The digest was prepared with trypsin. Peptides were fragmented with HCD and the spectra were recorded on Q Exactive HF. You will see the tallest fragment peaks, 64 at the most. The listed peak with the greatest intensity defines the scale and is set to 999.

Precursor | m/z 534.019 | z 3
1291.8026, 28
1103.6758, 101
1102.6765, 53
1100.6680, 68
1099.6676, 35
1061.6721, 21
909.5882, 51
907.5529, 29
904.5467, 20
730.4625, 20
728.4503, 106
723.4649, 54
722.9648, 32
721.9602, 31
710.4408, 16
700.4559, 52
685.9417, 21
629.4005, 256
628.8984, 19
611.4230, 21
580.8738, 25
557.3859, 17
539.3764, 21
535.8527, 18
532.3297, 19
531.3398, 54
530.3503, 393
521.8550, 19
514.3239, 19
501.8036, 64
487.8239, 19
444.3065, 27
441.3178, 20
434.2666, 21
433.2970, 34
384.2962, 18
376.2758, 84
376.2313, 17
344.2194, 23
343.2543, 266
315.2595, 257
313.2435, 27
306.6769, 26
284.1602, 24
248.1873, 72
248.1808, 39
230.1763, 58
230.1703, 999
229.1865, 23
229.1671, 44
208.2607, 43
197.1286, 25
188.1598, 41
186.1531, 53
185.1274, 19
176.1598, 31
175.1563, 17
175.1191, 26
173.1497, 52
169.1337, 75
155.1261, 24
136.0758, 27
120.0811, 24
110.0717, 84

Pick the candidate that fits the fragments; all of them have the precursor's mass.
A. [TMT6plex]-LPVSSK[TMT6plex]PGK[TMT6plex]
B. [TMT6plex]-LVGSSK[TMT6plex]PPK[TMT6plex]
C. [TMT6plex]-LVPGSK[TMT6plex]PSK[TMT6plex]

The answer is A, [TMT6plex]-LPVSSK[TMT6plex]PGK[TMT6plex]. Matched ions (b and y): 12 for A, 3 for B and 6 for C.

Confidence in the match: 0.99
Ions assigned:
  230.17 whole tag
  284.16 internal PVS
  315.26 a1
  343.25 b1
  376.28 y1
  433.30 y2
  444.31 y4²⁺
  487.82 y5²⁺
  530.35 y3
  531.34 y6²⁺
  532.33 internal SSK[TMT6plex]
  535.85 b6²⁺
  539.38 b3
  580.87 y7²⁺
  629.40 y8²⁺
  728.45 internal PVSSK[TMT6plex]
  1061.67 y6